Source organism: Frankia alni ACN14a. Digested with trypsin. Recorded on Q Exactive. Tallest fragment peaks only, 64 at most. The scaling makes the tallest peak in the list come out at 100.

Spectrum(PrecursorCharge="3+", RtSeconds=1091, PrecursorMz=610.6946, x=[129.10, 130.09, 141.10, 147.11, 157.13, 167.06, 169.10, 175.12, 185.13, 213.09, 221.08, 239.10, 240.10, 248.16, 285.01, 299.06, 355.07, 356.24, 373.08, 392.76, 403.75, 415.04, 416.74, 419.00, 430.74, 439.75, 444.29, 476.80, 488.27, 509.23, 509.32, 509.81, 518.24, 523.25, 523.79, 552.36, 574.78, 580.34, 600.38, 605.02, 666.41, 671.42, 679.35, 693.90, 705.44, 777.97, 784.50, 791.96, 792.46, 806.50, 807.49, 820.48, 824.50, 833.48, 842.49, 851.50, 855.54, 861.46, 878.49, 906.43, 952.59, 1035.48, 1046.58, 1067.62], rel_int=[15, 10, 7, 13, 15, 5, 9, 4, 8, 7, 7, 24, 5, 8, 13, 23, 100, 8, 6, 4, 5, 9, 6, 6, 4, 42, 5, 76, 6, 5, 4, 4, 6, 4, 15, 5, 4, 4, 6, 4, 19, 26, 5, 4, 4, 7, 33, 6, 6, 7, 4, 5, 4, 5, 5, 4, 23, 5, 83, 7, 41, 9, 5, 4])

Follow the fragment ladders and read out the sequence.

Precursor neutral mass is 1829.062 Da (m/z 610.6946, charge state 3+).

Beginning at water plus a proton (19.018), read the y ions from the C-terminus:
y1 147.11: +128.09 = K
y2 248.16: +101.05 = T
y4 444.29: +196.13 = a gap that may be P + V (this step gives no order)
y5 600.38: +156.09 = R
y6 671.42: +71.04 = A
y7 784.50: +113.08 = L/I
y8 855.54: +71.04 = A
y9 952.59: +97.05 = P
y10 1067.62: +115.03 = D
Gap from the last y ion to MH+: 762.45 = a gap, not read here

Series: b; read from: N-terminus; start: a proton (1.007):
b? 356.24: +355.23 = a gap, not read here
b? 552.36: +196.12 = a gap that may be P + V (this step gives no order)
b? 666.41: +114.05 = a mass that would fit N, or G + G
b? 878.49: +212.08 = a gap that may be D + P (this step gives no order)
b? 1046.58: +168.09 = a gap that may be A + P (this step gives no order)

Between the cleavages of b 666.41 and y 1067.62, by the precursor mass: 97.05 = P

These singly charged ions give only part of the sequence: [355.23 Da][196.12 Da][114.05 Da]PDPALAR[196.13 Da]TK. L is written for L/I.

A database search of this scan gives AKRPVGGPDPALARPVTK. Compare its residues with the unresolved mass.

The gap of 355.23 is AKR, calculated 355.233.
The gap of 196.12 is PV, calculated 196.121.
The gap of 114.05 is GG, calculated 114.043.
The gap of 196.13 is PV, calculated 196.121.
The whole peptide comes to 1829.064 Da, against 1829.062 measured.

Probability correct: 99%
Fragment assignments: y1 = 147.11; y2 = 248.16; y4 = 444.29; y5 = 600.38; y6 = 671.42; y7 = 784.50; y7++ = 392.76; y8 = 855.54; y9 = 952.59; y9++ = 476.80; y10 = 1067.62; b3 = 356.24; b5 = 552.36; b7 = 666.41; b9 = 878.49; b9++ = 439.75; b10++ = 488.27; b11 = 1046.58; b11++ = 523.79; b12++ = 580.34; b14++ = 693.90; b16++ = 791.96; b17++ = 842.49; y1-H2O = 129.10; y1-NH3 = 130.09; b9-NH3 = 861.46; b9-H2O++ = 430.74; b17-H2O++ = 833.48; prec-NH3+++ = 605.02; internal PA-CO = 141.10; internal AL-CO = 157.13; internal PA = 169.10; internal AL = 185.13; internal PD = 213.09; internal PALAR = 509.32; internal PVGGPD = 523.25; b16++ M+1 = 792.46